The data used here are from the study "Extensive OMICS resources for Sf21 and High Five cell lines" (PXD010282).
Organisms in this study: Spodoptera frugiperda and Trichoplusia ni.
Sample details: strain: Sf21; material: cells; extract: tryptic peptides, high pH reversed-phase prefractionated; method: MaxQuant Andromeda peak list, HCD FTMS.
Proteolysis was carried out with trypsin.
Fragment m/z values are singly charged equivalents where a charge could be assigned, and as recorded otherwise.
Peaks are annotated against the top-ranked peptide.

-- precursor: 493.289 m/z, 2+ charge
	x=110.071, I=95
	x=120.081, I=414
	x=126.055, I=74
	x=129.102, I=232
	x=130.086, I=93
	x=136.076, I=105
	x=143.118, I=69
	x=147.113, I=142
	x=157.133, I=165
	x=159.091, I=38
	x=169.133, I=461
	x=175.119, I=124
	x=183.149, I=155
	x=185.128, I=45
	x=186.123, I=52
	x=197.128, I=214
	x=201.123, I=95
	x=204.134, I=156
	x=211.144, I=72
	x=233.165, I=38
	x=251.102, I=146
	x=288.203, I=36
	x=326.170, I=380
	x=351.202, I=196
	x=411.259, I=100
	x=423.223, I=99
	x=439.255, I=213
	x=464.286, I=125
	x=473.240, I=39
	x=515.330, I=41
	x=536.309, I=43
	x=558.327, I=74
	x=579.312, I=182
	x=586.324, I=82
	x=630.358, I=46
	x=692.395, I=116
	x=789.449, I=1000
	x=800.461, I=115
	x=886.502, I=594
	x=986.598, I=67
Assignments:
y1 147.113
y2 204.134
y3 351.202
y4 464.286
y5 579.312
y6 692.395
y7 789.449
y8 886.502
b2 197.128
y1-H2O 129.102
y1-NH3 130.086
y2-H2O 186.123
a2 169.133
int(PI-CO) 183.149
int(PI) 211.144
int(PID) 326.170
int(PPID) 423.223
int(PIDL) 439.255
int(PPIDL) 536.309
int(PIDLF) 586.324
Imm-F 120.081
Candidate: VPPIDLFGK
Probability: 0.99
Competing matches: none close
Mods: none
Molecular formula: C48H76N10O12
Share of listed intensity explained: 77%
Cleavages seen: 8 of 8
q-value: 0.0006
Precursor neutral mass: 984.563 Da
Residues whose order the peaks leave open: none